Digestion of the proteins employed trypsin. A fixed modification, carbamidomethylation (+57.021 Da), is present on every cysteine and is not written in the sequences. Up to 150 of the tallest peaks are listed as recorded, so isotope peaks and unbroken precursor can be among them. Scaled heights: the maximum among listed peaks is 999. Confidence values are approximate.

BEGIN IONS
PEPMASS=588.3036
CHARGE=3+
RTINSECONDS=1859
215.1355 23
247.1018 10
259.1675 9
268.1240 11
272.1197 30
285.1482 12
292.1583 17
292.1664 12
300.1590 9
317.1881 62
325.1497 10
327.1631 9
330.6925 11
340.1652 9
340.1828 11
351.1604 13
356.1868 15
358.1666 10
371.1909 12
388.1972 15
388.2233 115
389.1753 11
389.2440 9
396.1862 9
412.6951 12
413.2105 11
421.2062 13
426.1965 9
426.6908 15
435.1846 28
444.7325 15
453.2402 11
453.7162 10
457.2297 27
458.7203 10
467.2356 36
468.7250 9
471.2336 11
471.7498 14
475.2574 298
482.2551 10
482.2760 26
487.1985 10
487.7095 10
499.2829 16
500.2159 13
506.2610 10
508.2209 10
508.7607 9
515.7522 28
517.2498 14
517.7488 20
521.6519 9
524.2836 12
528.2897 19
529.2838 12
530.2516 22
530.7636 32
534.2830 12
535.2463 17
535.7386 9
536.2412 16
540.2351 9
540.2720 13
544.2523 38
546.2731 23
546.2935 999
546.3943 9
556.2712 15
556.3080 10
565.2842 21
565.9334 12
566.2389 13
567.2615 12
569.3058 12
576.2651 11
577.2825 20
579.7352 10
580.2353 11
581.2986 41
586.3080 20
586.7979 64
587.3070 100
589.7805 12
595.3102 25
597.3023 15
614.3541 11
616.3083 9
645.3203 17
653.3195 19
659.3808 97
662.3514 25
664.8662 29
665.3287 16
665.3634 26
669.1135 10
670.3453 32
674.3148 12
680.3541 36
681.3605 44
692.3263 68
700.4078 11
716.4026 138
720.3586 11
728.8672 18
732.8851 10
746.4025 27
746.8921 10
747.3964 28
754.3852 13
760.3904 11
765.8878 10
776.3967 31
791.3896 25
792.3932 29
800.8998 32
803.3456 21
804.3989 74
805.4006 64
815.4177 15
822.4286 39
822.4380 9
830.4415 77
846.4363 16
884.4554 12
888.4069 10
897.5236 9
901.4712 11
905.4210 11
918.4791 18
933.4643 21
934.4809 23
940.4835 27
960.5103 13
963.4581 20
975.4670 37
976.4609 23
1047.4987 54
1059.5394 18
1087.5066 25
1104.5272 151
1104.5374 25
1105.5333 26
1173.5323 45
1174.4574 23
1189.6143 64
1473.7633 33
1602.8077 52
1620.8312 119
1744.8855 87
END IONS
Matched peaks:
m/z 317.1881: y3
m/z 388.2233: y4
m/z 475.2574: y5
m/z 546.2935: y6
m/z 659.3808: y7
m/z 716.4026: y8
m/z 830.4415: y9
m/z 664.8662: y13^2
m/z 746.4025: y14^2
m/z 1620.8312: y15
m/z 846.4363: y16^2
m/z 272.1197: b3
m/z 435.1846: b4
m/z 692.3263: b6
m/z 933.4643: b8
m/z 467.2356: b8^2
m/z 1047.4987: b9
m/z 1104.5272: b10
m/z 528.2897: y6-18
m/z 940.4835: y10-18
m/z 471.2336: y10-17^2
m/z 1473.7633: y14-18
m/z 1602.8077: y15-18
m/z 674.3148: b6-18
m/z 458.7203: b8-17^2
m/z 515.7522: b9-17^2
m/z 1087.5066: b10-17
m/z 544.2523: b10-17^2
m/z 292.1664: int. YK
m/z 371.1909: int. ELQ
m/z 413.2105: int. LQNG
m/z 421.2062: int. EYK
m/z 499.2829: int. KELQ
m/z 665.3634: y13^2+i
m/z 1105.5333: b10+i
Possible sequences:
#1 AAEYKELQNGIASAAAR (prob. 0.99)
Theoretical neutral mass: 1761.9010 Da
Precursor error: -6.8 ppm
Share of listed intensity explained: 55%
Backbone bonds with an ion: 12 of 16
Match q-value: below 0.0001